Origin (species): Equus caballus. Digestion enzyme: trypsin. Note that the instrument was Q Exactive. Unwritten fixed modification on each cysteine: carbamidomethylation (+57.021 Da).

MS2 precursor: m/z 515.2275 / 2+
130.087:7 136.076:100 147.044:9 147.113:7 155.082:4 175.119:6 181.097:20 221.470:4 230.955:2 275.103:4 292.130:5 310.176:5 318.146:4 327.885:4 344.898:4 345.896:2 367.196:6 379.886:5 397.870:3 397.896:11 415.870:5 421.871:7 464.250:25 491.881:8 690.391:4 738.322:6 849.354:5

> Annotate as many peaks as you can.
147.113  y1 +K
310.176  y2 +Y
367.196  y3 +G
464.250  y4 +P
738.322  y6 +CN
292.130  b2 +YQ
130.087  y1-NH3
849.354  y7-NH3
275.103  b2-NH3
155.082  internal-PG
318.146  internal-PGY
136.076  immonium Y

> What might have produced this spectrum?
YQCNPGYK
How sure: 0.99

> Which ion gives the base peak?
The signal at m/z 136.076 corresponds to immonium Y, namely the immonium ion of tyrosine.

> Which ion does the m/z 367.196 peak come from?
At m/z 367.196 the ion is y3, which denotes the last 3 residues (GYK), charge 1+.